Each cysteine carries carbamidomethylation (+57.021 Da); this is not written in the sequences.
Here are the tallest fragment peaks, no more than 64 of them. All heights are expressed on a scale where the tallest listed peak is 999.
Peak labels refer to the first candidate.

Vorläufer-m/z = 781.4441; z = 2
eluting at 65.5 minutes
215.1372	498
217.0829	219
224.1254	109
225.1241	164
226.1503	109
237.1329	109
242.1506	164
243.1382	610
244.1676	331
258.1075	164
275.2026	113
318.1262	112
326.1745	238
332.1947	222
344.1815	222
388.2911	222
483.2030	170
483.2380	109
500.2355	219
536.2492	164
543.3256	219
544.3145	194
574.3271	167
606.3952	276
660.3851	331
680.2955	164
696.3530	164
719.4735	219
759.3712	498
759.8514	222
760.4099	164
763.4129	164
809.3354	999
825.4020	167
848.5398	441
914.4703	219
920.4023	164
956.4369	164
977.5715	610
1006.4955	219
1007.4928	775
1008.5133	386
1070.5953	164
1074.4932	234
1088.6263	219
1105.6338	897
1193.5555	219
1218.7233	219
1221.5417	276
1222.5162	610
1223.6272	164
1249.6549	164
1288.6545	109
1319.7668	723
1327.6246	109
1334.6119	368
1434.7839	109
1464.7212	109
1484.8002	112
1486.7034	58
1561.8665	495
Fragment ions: y9 1105.6338; y11 1319.7668; b2 243.1382; y8 977.5715; a2 215.1372; y7 848.5398; y11++ 660.3851; y5 606.3952; b3-H2O 326.1745; b3 344.1815; y3 388.2911; int. LQEE 500.2355; y6 719.4735; y10 1218.7233; y9-H2O++ 544.3145; b7-H2O 825.4020; b2-H2O 225.1241; b6-H2O 696.3530; y2 275.2026
Possible identities:
1. IETLQEEIAFLKK, 99%
Bond coverage: 9 of 12; Measured neutral mass: 1560.874 Da; Order not shown by the fragments: I1-E2, A9-F10

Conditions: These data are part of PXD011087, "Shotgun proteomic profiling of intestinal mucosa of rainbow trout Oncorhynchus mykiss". In terms of species, the sample is from Oncorhynchus mykiss. Posterior intestinal mucosa scraped, pooled from 3 fish, lysed in urea/thiourea/CHAPS buffer, FASP digestion with trypsin/Lys-C, iRT peptides spiked; microflow C18 LC on TripleTOF 5600+, information-dependent acquisition (Top-40) for library, SWATH for quantification. Conditions of this sample: material: posterior intestinal mucosa; treatment: mock exposure (sterile tryptic soya broth); time: 3 days post exposure; extract: FASP tryptic digest. Enzymatic digestion was performed using trypsin. Analysis was carried out on TripleTOF 5600.